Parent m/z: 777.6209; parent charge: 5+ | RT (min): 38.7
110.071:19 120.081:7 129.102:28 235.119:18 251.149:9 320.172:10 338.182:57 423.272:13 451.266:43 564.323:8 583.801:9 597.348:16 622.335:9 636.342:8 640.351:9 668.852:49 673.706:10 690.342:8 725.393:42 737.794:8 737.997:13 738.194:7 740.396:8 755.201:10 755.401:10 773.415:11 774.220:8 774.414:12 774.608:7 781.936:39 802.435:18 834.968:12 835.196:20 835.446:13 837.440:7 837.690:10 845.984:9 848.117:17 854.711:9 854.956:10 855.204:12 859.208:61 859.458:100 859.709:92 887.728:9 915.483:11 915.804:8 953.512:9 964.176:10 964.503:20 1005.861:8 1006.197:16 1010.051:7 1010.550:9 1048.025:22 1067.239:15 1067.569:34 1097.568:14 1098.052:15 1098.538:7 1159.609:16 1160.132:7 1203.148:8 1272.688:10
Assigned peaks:
583.801 → y11(2+)
640.351 → y12(2+) +L
668.852 → y13(2+) +G
725.393 → y14(2+) +L
781.936 → y15(2+) +L
845.984 → y16(2+) +K
564.323 → y16(3+)
597.348 → y17(3+) +V
1010.051 → y20(2+) +GGD
673.706 → y20(3+)
1067.569 → y21(2+) +D
773.415 → y23(3+) +AL
1203.148 → y24(2+) +S
802.435 → y24(3+)
848.117 → y25(3+) +H
915.483 → y27(3+) +CV
1005.861 → y30(3+) +SAL
1067.239 → y32(3+) +AL
338.182 → b3 +ISH
451.266 → b4 +I
622.335 → b12(2+)
740.396 → b14(2+) +VH
1048.025 → b21(2+)
1097.568 → b22(2+) +V
320.172 → b3-H2O
423.272 → a4
774.220 → parent-NH3(5+)
235.119 → internal PH
251.149 → internal HI
110.071 → imm(H)
120.081 → imm(F)
774.414 → parent-NH3(5+) 13C
1006.197 → y30(3+) 13C
1010.550 → y20(2+) 13C
Putative peptide: ISHIPHALSALCVHSALDGGDVKLLGLVSAGGFRDTTR
Conf.: 90%
Lower-ranked matches: none
Elemental formula: C170H279N51O51S | Calculated monoisotopic mass: 3883.0527 Da | Error: +4.0 ppm | Protein: Prephenate dehydrogenase (Amuc_0337, B2UMX0) | Species: Akkermansia muciniphila

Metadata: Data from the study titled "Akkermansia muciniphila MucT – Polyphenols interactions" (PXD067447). The specimen is from Akkermansia muciniphila ATCC BAA-835. Sample conditions: strain: MucT (ATCC BAA-835); material: cells; medium: basal medium; treatment: vehicle control; time: 21 h. Protein digestion was performed with trypsin. Acquired on Orbitrap Exploris 480 with HCD.